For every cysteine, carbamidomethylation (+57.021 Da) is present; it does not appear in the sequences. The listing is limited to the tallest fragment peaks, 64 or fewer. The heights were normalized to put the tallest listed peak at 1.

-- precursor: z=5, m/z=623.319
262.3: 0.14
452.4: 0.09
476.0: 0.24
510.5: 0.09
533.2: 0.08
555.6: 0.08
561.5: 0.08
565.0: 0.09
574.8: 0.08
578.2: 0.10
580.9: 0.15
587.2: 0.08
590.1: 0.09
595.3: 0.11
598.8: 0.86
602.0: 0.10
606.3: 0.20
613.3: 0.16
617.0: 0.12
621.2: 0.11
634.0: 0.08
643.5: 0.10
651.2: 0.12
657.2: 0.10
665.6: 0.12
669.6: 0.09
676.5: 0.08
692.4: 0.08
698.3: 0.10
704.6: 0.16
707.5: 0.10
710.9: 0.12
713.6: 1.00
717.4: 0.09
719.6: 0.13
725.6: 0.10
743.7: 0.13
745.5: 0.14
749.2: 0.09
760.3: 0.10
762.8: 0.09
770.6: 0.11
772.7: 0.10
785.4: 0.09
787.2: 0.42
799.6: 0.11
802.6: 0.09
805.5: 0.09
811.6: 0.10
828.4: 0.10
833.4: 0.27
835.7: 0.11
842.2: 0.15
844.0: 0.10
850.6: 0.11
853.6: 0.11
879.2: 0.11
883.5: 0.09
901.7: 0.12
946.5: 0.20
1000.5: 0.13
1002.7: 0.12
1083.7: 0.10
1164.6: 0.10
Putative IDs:
* KVPQGPPEIYSDTQFPSLQSTAKHVDSR 0.99
Mods: none
Formula: C137H214N38O45
Share of listed intensity explained: 38%
Organism: Pogona vitticeps
Precursor neutral mass: 3111.559 Da
Order taken from the database: K1-E8, T13-Q14, P16-Q19, S20-K23, H24-D26, S27-R28
Fragment ions: 713.6 -> y13++, 598.8 -> b11++, 787.2 -> y14++, 833.4 -> b8, 946.5 -> b9, 613.3 -> y5, 262.3 -> y2, 1000.5 -> y9, 901.7 -> y16++, 1002.7 -> y18++, 595.3 -> y5-H2O

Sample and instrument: Source organism: Pogona vitticeps. Protease used: trypsin. The mass spectrometer used for acquisition was Orbitrap Fusion Lumos. Expect fragment mass errors of up to 0.5 m/z.